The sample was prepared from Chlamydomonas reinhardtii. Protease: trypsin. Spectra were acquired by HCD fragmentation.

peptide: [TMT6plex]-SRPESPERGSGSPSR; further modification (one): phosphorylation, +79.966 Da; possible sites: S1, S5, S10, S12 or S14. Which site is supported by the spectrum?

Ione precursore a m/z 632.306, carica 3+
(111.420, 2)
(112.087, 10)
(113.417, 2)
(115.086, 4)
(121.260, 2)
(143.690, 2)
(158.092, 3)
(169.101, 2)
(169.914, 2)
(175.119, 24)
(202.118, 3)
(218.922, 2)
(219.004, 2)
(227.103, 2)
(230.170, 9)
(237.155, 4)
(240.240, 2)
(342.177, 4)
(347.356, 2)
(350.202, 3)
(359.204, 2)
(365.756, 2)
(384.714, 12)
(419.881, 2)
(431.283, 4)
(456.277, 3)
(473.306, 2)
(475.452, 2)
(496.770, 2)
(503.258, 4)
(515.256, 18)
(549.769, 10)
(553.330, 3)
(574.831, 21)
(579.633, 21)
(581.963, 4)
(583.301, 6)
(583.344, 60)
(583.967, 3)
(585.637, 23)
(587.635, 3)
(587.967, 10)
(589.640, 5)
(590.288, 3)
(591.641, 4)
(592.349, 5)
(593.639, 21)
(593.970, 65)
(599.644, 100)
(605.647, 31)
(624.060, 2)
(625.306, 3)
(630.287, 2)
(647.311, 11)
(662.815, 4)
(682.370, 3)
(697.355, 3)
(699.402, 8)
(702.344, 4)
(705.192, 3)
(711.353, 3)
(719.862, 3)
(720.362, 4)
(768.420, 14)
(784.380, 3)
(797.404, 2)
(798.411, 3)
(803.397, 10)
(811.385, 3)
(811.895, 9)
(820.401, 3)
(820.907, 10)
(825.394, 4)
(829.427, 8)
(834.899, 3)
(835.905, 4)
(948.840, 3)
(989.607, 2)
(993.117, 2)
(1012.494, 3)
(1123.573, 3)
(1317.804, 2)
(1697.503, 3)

Agreement with b2++ at 237.155, b4++ at 350.202 and b4 at 699.402 is found for S5 but not for S1. S5 fits y10++ at 515.256, y6 at 590.288 and y7 at 647.311; the alternative, S10, fails to. y5 at 503.258, y10++ at 515.256 and y7 at 647.311 can be matched with the modification on S5, but not with it on S12. The peptide is [TMT6plex]-SRPES[Phospho]PERGSGSPSR; the site is S5.

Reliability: very strong
Peaks accounted for:
- prec-H3PO4+++, 599.644
- y1, 175.119
- y10++, 515.256
- b5-H3PO4, 768.420
- b5-H3PO4++, 384.714
- y7, 647.311
- y11-H3PO4++, 549.769
- immonium R-NH3, 112.087
- intact tag, 230.170
- b4, 699.402
- y5, 503.258
- y3-NH3, 342.177
- y13-H3PO4++, 662.815
- b12-H3PO4++ 13C, 720.362
- b2++, 237.155
- b3-NH3, 553.330
- b4++, 350.202
- b12-H3PO4++, 719.862
- y6, 590.288
- b2-NH3, 456.277
- b4-NH3, 682.370
- y1-NH3, 158.092
- y3, 359.204
- b2, 473.306
- y7-NH3, 630.287